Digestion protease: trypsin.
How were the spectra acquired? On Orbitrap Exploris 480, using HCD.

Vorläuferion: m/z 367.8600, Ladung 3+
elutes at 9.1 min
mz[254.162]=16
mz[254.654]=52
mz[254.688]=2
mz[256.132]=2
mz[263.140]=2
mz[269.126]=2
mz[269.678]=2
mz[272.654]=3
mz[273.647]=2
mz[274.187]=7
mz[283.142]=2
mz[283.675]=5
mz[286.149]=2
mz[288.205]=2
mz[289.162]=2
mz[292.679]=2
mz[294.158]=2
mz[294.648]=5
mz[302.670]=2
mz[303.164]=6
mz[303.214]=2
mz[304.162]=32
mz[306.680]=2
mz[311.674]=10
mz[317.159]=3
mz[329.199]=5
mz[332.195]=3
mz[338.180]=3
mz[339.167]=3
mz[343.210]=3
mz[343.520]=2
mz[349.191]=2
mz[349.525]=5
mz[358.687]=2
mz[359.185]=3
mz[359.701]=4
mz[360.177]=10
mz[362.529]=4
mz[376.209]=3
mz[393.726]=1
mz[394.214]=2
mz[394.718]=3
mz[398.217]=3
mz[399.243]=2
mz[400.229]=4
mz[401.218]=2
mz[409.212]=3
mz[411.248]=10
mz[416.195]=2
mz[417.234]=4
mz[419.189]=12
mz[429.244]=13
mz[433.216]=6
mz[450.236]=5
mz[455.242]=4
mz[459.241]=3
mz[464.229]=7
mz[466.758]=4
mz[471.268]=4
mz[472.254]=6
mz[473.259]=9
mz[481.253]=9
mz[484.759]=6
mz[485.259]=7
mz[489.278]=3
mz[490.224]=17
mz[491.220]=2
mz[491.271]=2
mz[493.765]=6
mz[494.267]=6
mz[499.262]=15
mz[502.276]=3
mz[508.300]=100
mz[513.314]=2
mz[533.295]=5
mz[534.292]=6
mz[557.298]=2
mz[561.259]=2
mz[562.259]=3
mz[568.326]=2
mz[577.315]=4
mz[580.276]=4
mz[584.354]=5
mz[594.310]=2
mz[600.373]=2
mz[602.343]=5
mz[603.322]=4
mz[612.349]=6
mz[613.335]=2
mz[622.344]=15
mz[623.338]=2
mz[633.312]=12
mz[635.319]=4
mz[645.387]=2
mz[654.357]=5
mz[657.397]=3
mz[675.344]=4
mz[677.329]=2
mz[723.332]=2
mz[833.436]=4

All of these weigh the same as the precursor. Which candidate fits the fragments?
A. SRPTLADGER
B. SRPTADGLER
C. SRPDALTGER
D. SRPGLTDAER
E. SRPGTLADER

E, that is, SRPGTLADER. Matched b and y ions per candidate: 2 for A, 2 for B, 2 for C, 6 for D and 9 for E.

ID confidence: near certain
Assignments: y2-H2O (286.149), y2 (304.162), b6²⁺ (306.680), b4 (398.217), y3 (419.189), b9²⁺ (464.229), a5 (471.268), b5-H2O (481.253), y4 (490.224), b5 (499.262), a6 (584.354), y5 (603.322), b6 (612.349)
Likely interfering peptide: RPPPPGAPGAGK, charge 3, m/z 367.88; its peaks: b2 (254.162), y4 (332.195), y5 (429.244), b6 (602.343), y8 (654.357)